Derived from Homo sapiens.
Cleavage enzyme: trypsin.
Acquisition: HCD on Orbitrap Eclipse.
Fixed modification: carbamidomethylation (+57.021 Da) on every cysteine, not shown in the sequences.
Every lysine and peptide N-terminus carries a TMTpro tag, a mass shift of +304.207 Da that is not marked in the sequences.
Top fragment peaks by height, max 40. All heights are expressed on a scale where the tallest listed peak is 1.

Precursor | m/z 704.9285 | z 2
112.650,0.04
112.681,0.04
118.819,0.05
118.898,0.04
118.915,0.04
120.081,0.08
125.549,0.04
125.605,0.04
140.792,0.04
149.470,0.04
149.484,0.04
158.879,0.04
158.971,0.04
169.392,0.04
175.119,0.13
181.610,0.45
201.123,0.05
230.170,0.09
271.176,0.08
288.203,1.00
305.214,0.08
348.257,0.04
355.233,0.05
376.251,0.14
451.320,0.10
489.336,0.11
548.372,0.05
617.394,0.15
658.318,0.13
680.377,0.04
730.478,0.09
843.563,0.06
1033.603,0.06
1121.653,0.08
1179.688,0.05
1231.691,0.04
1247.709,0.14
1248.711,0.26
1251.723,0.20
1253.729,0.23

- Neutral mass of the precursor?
  Subtract 1.00728 from the m/z and multiply the result by 2: 1407.842 Da.

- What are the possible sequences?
  #1 ALQLLYDLR 99%

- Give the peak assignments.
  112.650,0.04 unassigned
112.681,0.04 unassigned
118.819,0.05 unassigned
118.898,0.04 unassigned
118.915,0.04 unassigned
120.081,0.08 unassigned
125.549,0.04 unassigned
125.605,0.04 unassigned
140.792,0.04 unassigned
149.470,0.04 unassigned
149.484,0.04 unassigned
158.879,0.04 unassigned
158.971,0.04 unassigned
169.392,0.04 unassigned
175.119,0.13 y1
181.610,0.45 unassigned
201.123,0.05 unassigned
230.170,0.09 unassigned
271.176,0.08 y2-NH3
288.203,1.00 y2
305.214,0.08 intact tag
348.257,0.04 a1
355.233,0.05 int(LQL)
376.251,0.14 b1
451.320,0.10 unassigned
489.336,0.11 b2
548.372,0.05 unassigned
617.394,0.15 b3
658.318,0.13 unassigned
680.377,0.04 unassigned
730.478,0.09 b4
843.563,0.06 b5
1033.603,0.06 y8
1121.653,0.08 b7
1179.688,0.05 unassigned
1231.691,0.04 unassigned
1247.709,0.14 unassigned
1248.711,0.26 unassigned
1251.723,0.20 unassigned
1253.729,0.23 unassigned

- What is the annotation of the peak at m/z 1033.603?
  m/z 1033.603: y8, the last 8 residues (LQLLYDLR), charge 1+.

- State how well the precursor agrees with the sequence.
  Theory gives m/z 704.9278; the error is then +1.0 ppm.

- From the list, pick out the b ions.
  b1, b2, b3, b4, b5 and b7.